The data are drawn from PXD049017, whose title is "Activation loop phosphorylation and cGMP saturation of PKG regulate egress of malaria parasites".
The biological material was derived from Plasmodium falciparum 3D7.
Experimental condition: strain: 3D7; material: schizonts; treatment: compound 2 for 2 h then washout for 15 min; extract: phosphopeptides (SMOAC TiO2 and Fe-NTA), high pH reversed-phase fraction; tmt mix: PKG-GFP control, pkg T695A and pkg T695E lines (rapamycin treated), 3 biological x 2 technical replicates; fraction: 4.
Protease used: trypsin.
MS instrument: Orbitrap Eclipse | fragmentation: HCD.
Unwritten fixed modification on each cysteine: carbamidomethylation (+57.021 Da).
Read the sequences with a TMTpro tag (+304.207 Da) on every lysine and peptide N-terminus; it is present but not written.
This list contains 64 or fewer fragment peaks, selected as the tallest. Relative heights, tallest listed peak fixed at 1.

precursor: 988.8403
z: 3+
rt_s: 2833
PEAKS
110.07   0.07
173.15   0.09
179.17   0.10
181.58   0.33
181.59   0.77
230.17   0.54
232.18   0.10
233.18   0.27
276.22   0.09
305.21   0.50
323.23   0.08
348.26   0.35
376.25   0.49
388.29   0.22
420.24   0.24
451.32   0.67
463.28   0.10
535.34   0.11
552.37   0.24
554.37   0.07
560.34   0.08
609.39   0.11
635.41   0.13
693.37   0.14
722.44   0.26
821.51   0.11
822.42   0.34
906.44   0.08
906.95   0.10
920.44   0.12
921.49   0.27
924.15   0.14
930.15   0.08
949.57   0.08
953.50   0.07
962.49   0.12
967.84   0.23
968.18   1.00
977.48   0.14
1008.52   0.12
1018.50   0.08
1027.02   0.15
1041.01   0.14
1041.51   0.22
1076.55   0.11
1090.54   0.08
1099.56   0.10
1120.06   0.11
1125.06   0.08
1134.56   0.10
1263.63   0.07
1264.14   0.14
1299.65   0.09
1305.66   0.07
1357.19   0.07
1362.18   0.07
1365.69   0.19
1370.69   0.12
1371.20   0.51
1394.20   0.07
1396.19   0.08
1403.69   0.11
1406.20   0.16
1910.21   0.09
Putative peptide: ASTEEVSQERSENSIQVSM(ox)TK [90%]
PTMs: oxidation on M19 | Mass error: -0.4 ppm | Matched intensity: 33% | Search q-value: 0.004 | Protein match: Endonuclease ALBA3 (ALBA3, Q8IJX8) | Residues: 2-22 | Taxon: Plasmodium falciparum | Precursor neutral mass: 2963.499 Da
Peak identities:
451.32: y1
552.37: y2
376.25: b1
463.28: b2
693.37: b4
822.42: b5
921.49: b6
1008.52: b7
535.34: y2-NH3
635.41: y3-CH4SO
722.44: y4-CH4SO
821.51: y5-CH4SO
949.57: y6-CH4SO
1125.06: b18-NH3++
348.26: a1
305.21: cleaved tag